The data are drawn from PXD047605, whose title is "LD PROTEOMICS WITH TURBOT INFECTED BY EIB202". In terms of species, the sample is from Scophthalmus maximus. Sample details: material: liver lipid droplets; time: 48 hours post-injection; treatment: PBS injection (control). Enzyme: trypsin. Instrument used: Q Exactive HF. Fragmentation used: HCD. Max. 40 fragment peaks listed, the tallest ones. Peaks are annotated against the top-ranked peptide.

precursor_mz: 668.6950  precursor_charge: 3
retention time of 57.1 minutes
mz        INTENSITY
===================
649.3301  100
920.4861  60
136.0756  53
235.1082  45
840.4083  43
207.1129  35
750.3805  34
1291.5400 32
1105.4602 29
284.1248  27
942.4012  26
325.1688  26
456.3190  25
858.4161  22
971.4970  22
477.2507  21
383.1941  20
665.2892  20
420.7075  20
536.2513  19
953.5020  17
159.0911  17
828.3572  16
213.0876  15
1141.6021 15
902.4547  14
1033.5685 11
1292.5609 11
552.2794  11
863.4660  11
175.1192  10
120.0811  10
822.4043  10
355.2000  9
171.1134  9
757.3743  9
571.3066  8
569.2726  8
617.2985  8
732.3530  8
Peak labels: imm Y at 136.0756, internal IG at 171.1134, internal PD at 213.0876, y6(2+) at 325.1688, y5 at 552.2794, y6 at 649.3301, y7 at 750.3805, b8 at 757.3743, b9-H2O at 840.4083, b9 at 858.4161, y8 at 863.4660, y9 at 920.4861, b10-H2O at 953.5020, b10 at 971.4970, y10 at 1033.5685, b12 at 1141.6021
Sequence: LPDSATTATLIGLTPGANYK 90%
PTMs: none
Calculated monoisotopic mass: 2003.0575 Da
Intensity explained: 50%
Backbone bonds with an ion: 8 of 19
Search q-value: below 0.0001
Order taken from the database: L1-A8, G16-K20